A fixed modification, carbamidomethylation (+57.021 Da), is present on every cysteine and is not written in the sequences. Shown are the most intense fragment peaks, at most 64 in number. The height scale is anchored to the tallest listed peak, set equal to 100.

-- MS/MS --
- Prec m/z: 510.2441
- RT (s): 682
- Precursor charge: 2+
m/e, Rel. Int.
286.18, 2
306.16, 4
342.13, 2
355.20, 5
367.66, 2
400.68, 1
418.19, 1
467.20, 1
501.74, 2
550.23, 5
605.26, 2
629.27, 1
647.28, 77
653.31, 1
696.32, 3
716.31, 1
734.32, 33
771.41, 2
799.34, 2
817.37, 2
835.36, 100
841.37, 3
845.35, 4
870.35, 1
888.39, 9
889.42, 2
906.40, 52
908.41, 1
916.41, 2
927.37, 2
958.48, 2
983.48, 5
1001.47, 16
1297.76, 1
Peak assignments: b3 (286.18) | y2 (306.16) | b4-H2O (355.20) | y6^2 (367.66) | y7^2 (418.19) | y4 (550.23) | y5-H2O (629.27) | y5 (647.28) | b7-H2O (696.32) | y6-H2O (716.31) | y6 (734.32) | y7 (835.36) | y8-H2O (888.39) | y8 (906.40)
ID: IATSPEDMR, near certain
Chemical formula: C41H70N12O16S
Calculated monoisotopic mass: 1018.4753 Da
Bond coverage: 6 of 8
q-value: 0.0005
Observed mass: 1018.474 Da

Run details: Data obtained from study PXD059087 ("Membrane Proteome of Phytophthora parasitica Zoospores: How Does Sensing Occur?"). Material from Phytophthora nicotianae was analysed. Flagella and cell bodies separated, membrane proteins enriched (Mem-PER kit), SDS-PAGE gel bands trypsin-digested, C18 desalted; nanoElute C18 Aurora column, timsTOF Pro, positive DDA-PASEF, PEAKS label-free quantification. Conditions of this sample: material: zoospore flagella membrane fraction; time: zoospore stage; medium: V8 liquid medium, then 2% water agar for 7 days, zoospores released in water; extract: membrane-enriched (Mem-PER), SDS-PAGE gel band in-gel tryptic digest. Enzyme: trypsin. Mass spectrometer: timsTOF Pro.